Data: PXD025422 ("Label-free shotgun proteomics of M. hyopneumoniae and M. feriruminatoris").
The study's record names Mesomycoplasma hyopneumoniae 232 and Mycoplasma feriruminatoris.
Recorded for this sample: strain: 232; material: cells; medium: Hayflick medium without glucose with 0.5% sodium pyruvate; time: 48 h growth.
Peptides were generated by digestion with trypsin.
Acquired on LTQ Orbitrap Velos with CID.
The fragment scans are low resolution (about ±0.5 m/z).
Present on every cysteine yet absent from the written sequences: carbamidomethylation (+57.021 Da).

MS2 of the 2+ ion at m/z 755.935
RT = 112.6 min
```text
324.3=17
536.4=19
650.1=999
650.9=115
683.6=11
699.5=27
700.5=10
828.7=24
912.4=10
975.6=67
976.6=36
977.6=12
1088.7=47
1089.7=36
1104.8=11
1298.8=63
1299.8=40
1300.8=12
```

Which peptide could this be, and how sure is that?
IVPILFEYEFLK, high

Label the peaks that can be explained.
{"y10^2": 650.1, "y10": 1298.8, "y8": 1088.7, "y10 M+1": 1299.8, "y8 M+1": 1089.7, "y5": 699.5, "y6": 828.7, "b9": 1104.8, "b6": 683.6, "y5 M+1": 700.5}